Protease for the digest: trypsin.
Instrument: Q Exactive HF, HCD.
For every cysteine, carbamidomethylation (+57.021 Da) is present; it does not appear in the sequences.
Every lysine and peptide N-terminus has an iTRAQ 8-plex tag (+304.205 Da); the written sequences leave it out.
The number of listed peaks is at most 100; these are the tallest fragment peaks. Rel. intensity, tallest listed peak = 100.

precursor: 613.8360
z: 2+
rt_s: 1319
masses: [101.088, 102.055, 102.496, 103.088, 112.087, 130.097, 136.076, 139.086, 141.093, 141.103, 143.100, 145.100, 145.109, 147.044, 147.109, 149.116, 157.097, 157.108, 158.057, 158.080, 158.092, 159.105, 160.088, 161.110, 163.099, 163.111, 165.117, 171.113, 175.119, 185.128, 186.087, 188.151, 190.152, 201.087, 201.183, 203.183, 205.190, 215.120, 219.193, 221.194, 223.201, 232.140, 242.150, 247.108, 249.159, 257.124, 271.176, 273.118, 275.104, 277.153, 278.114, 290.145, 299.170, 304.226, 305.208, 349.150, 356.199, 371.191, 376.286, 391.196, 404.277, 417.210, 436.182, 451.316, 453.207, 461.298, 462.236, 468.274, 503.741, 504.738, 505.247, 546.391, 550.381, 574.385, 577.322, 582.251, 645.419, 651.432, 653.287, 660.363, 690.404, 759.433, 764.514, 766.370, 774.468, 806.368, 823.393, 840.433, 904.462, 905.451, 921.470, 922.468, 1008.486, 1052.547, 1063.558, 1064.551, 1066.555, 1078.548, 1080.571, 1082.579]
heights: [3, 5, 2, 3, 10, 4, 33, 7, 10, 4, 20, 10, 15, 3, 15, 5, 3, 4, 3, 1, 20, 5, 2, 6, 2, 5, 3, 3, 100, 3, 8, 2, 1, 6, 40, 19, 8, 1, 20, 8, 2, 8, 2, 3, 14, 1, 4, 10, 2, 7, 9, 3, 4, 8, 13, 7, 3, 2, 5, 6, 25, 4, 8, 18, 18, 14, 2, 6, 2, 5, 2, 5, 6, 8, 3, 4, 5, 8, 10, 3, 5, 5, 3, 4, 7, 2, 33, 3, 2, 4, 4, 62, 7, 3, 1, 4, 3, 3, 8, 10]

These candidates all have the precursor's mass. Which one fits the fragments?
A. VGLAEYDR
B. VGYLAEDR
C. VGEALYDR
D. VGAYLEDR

Option A.

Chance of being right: 0.99
Peak identities: 175.119 = y1 | 136.076 = Y immonium | 823.393 = y7 | 404.277 = b1 | 158.092 = y1-NH3 | 453.207 = y3 | 461.298 = b2 | 273.118 = y2-NH3 | 112.087 = R-NH3 immonium | 653.287 = y5 | 436.182 = y3-NH3 | 574.385 = b3 | 774.468 = b5 | 546.391 = a3 | 376.286 = a1 | 645.419 = b4 | 102.055 = E immonium | 157.108 = y1-H2O | 766.370 = y6 | 582.251 = y4 | 290.145 = y2 | 1052.547 = b7 | 371.191 = int(GLAE) | 242.150 = int(GLA) | 806.368 = y7-NH3